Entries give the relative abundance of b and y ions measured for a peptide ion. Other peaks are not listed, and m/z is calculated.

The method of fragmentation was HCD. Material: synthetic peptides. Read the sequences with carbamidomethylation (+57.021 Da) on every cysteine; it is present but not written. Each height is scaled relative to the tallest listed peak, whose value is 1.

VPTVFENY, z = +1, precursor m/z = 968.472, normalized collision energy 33
<peaks>
m/z=182.081, I=0.05 "y(1)"
m/z=197.128, I=0.23 "b(2)"
m/z=296.124, I=0.26 "y(2)"
m/z=298.176, I=1.00 "b(3)"
m/z=397.245, I=0.40 "b(4)"
m/z=425.167, I=0.03 "y(3)"
m/z=544.313, I=0.18 "b(5)"
m/z=572.235, I=0.08 "y(4)"
m/z=671.304, I=0.07 "y(5)"
m/z=673.356, I=0.21 "b(6)"
m/z=787.398, I=0.11 "b(7)"
</peaks>

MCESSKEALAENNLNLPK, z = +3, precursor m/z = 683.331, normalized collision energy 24
<peaks>
m/z=147.113, I=0.17 "y(1)"
m/z=244.166, I=0.83 "y(2)"
m/z=292.078, I=0.50 "b(2)"
m/z=462.184, I=0.33 "b(8)++"
m/z=518.726, I=0.17 "b(9)++"
m/z=554.244, I=0.17 "b(10)++"
m/z=618.765, I=0.33 "b(11)++"
m/z=698.420, I=0.17 "y(6)"
m/z=812.462, I=0.33 "y(7)"
m/z=814.436, I=0.33 "y(15)++"
m/z=878.957, I=1.00 "y(16)++"
m/z=902.914, I=0.33 "b(16)++"
m/z=923.360, I=0.33 "b(8)"
m/z=941.505, I=0.50 "y(8)"
m/z=958.973, I=0.50 "y(17)++"
m/z=1012.542, I=0.33 "y(9)"
m/z=1036.444, I=0.33 "b(9)"
</peaks>

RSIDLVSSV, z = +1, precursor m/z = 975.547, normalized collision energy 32
<peaks>
m/z=244.140, I=0.02 "b(2)"
m/z=357.224, I=0.06 "b(3)"
m/z=472.251, I=1.00 "b(4)"
m/z=585.336, I=0.08 "b(5)"
m/z=684.404, I=0.06 "b(6)"
m/z=771.436, I=0.04 "b(7)"
m/z=858.468, I=0.09 "b(8)"
</peaks>

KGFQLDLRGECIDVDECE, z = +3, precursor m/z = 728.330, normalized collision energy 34
<peaks>
m/z=148.060, I=0.67 "y(1)"
m/z=186.124, I=0.06 "b(2)"
m/z=308.091, I=0.69 "y(2)"
m/z=333.192, I=0.05 "b(3)"
m/z=461.251, I=0.04 "b(4)"
m/z=572.809, I=0.08 "b(10)++"
m/z=652.824, I=0.33 "b(11)++"
m/z=689.362, I=0.15 "b(6)"
m/z=709.366, I=0.15 "b(12)++"
m/z=766.880, I=1.00 "b(13)++"
m/z=816.414, I=0.14 "b(14)++"
m/z=873.928, I=0.63 "b(15)++"
m/z=938.449, I=0.13 "b(16)++"
</peaks>

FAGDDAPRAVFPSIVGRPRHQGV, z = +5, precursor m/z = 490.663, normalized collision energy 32
<peaks>
m/z=118.086, I=0.03 "y(1)"
m/z=219.113, I=0.24 "b(2)"
m/z=434.918, I=0.22 "y(12)+++"
m/z=440.225, I=0.05 "y(4)"
m/z=451.212, I=0.14 "b(9)++"
m/z=453.754, I=0.11 "y(8)++"
m/z=500.746, I=0.07 "b(10)++"
m/z=503.289, I=0.57 "y(9)++"
m/z=559.831, I=0.38 "y(10)++"
m/z=574.280, I=0.05 "b(11)++"
m/z=603.347, I=0.83 "y(11)++"
m/z=625.027, I=0.27 "y(17)+++"
m/z=648.706, I=0.18 "y(18)+++"
m/z=651.873, I=1.00 "y(12)++"
m/z=687.048, I=0.35 "y(19)+++"
m/z=693.379, I=0.08 "y(6)"
m/z=725.407, I=0.27 "y(13)++"
m/z=744.398, I=0.44 "y(21)+++"
m/z=901.416, I=0.08 "b(9)"
m/z=1000.485, I=0.16 "b(10)"
</peaks>

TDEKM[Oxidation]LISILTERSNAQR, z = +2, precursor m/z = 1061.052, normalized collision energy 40
<peaks>
m/z=175.119, I=1.00 "y(1)"
m/z=217.082, I=0.49 "b(2)"
m/z=303.178, I=0.11 "y(2)"
m/z=346.124, I=0.30 "b(3)"
m/z=374.215, I=0.20 "y(3)"
m/z=474.219, I=0.23 "b(4)"
m/z=488.258, I=0.11 "y(4)"
m/z=575.290, I=0.29 "y(5)"
m/z=594.328, I=0.15 "y(10)++"
m/z=637.844, I=0.09 "y(11)++"
m/z=731.391, I=0.18 "y(6)"
m/z=750.928, I=0.15 "y(13)++"
m/z=860.433, I=0.10 "y(7)"
m/z=961.481, I=0.12 "y(8)"
m/z=1074.565, I=0.12 "y(9)"
m/z=1274.681, I=0.11 "y(11)"
</peaks>

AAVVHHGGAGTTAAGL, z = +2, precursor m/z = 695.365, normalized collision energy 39
<peaks>
m/z=132.102, I=0.62 "y(1)"
m/z=143.081, I=0.64 "b(2)"
m/z=189.123, I=1.00 "y(2)"
m/z=242.150, I=0.94 "b(3)"
m/z=260.160, I=0.20 "y(3)"
m/z=341.218, I=0.14 "b(4)"
m/z=365.193, I=0.26 "b(8)++"
m/z=400.712, I=0.32 "b(9)++"
m/z=429.222, I=0.60 "b(10)++"
m/z=478.277, I=0.48 "b(5)"
m/z=479.746, I=0.32 "b(11)++"
m/z=530.270, I=0.30 "b(12)++"
m/z=565.789, I=0.06 "b(13)++"
m/z=615.336, I=0.46 "b(6)"
m/z=672.358, I=0.16 "b(7)"
m/z=729.379, I=0.28 "b(8)"
m/z=800.416, I=0.40 "b(9)"
m/z=857.438, I=0.34 "b(10)"
m/z=912.453, I=0.04 "y(11)"
m/z=958.485, I=0.18 "b(11)"
m/z=1059.533, I=0.10 "b(12)"
m/z=1130.570, I=0.10 "b(13)"
</peaks>

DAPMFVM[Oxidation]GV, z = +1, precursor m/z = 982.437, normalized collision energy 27
<peaks>
m/z=284.124, I=0.08 "b(3)"
m/z=322.143, I=0.24 "y(3)"
m/z=415.165, I=0.16 "b(4)"
m/z=421.212, I=0.21 "y(4)"
m/z=562.233, I=0.30 "b(5)"
m/z=568.280, I=0.16 "y(5)"
m/z=661.301, I=0.39 "b(6)"
m/z=796.373, I=1.00 "y(7)"
m/z=808.337, I=0.21 "b(7)"
m/z=865.358, I=0.08 "b(8)"
</peaks>

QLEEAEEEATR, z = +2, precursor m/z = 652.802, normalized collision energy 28
<peaks>
m/z=175.119, I=0.10 "y(1)"
m/z=242.150, I=0.30 "b(2)"
m/z=276.167, I=0.13 "y(2)"
m/z=347.204, I=0.24 "y(3)"
m/z=371.193, I=0.15 "b(3)"
m/z=467.709, I=0.01 "y(8)++"
m/z=476.246, I=0.31 "y(4)"
m/z=500.235, I=0.04 "b(4)"
m/z=532.231, I=0.03 "y(9)++"
m/z=571.272, I=0.03 "b(5)"
m/z=588.773, I=0.01 "y(10)++"
m/z=605.289, I=0.60 "y(5)"
m/z=700.315, I=0.01 "b(6)"
m/z=734.332, I=0.73 "y(6)"
m/z=805.369, I=0.90 "y(7)"
m/z=934.411, I=0.58 "y(8)"
m/z=1063.454, I=1.00 "y(9)"
m/z=1176.538, I=0.09 "y(10)"
</peaks>